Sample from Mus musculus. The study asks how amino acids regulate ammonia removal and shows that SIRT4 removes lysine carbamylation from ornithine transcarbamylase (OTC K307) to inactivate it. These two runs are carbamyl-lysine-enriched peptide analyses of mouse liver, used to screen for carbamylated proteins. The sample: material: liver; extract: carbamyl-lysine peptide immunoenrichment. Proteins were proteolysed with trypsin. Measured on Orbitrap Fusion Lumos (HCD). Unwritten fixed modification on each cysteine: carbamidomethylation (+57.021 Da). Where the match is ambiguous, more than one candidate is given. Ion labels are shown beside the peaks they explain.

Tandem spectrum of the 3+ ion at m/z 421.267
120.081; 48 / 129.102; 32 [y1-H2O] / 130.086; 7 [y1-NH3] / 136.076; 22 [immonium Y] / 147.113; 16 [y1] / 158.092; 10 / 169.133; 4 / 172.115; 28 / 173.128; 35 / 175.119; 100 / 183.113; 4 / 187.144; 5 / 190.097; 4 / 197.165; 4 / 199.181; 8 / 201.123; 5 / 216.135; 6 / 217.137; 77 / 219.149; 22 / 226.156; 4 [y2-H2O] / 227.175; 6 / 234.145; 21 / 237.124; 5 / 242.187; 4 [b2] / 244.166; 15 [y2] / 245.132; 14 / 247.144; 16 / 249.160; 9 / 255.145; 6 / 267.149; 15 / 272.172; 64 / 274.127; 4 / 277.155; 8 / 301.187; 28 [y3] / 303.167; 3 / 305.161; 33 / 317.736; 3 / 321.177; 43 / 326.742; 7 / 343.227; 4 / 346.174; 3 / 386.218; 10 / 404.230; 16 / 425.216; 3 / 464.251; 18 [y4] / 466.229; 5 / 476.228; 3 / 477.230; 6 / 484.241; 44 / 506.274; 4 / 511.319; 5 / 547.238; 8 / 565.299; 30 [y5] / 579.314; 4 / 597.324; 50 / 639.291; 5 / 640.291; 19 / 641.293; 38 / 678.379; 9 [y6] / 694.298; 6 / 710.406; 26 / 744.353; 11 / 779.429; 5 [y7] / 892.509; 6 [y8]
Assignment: KIKLTITYGPK
Match confidence: 90%
Also possible: nothing close
Mods: none
Chemical formula: C60H104N14O15
Share of listed intensity explained: 18%
Measured neutral mass: 1260.779 Da